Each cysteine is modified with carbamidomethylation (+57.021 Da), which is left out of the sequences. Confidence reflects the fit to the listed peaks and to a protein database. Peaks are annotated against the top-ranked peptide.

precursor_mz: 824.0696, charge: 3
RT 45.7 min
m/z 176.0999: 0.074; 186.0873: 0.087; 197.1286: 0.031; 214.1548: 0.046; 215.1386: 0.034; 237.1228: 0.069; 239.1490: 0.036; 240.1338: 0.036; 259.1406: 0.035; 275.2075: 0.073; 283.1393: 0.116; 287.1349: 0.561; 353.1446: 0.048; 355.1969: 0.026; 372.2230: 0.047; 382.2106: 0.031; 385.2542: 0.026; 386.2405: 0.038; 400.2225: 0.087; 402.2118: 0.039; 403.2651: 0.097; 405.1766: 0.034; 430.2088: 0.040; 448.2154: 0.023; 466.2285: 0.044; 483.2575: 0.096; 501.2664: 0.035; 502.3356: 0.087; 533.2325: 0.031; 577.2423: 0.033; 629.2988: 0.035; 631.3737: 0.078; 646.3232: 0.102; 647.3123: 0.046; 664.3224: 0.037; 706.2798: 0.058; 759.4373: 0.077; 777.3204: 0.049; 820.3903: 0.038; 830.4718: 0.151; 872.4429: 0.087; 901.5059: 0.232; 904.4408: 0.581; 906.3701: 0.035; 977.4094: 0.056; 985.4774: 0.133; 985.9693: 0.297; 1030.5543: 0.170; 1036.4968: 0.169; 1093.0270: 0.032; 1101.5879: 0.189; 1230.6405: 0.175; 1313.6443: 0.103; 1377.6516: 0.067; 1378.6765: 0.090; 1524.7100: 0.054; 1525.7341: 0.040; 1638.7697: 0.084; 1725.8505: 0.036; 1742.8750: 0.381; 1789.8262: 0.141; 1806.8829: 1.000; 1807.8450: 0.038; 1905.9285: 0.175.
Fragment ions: y2 = 275.2075 | y3 = 403.2651 | y4 = 502.3356 | y5 = 631.3737 | y6 = 759.4373 | y7 = 830.4718 | y8 = 901.5059 | y9 = 1030.5543 | y10 = 1101.5879 | y11 = 1230.6405 | y12 = 1377.6516 | y13 = 1524.7100 | y14 = 1638.7697 | y16 = 1806.8829 | y17^2 = 985.4774 | b3 = 287.1349 | b4 = 400.2225 | b5 = 501.2664 | b6 = 664.3224 | y3-H2O = 385.2542 | y3-NH3 = 386.2405 | y16-CH4SO = 1742.8750 | y16-NH3 = 1789.8262 | y17-CH4SO = 1905.9285 | b4-H2O = 382.2106 | b5-H2O = 483.2575 | b6-H2O = 646.3232 | b6-NH3 = 647.3123 | a3 = 259.1406 | a4 = 372.2230 | internal GQ = 186.0873 | internal LT-H2O = 197.1286 | internal LT = 215.1386 | internal PAN = 283.1393 | internal PANF = 430.2088 | internal PANFM(ox) = 577.2423
Possible sequences:
  TGQLTYPANFM(ox)EAEAAQEVQKK [99%]
Elemental formula: C107H168N28O37S | Theoretical neutral mass: 2469.1846 Da | Intensity explained: 68% | Bonds covered: 17 of 21 | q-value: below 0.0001 | Protein: Fatty acid synthase subunit alpha (SMACR_00841, A0A8S8ZM27) | Species: Sordaria macrospora | Neutral mass: 2469.187 Da

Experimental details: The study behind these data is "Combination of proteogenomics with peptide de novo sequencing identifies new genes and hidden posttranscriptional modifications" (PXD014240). The material is from Sordaria macrospora. Conditions of this sample: strain: R19027 (wild type); genotype: wild type; genome: PRJNA391581; material: mycelium; time: 7 days; medium: BMM liquid medium; method: trypsin digestion, pH 8. Digestion enzyme: trypsin.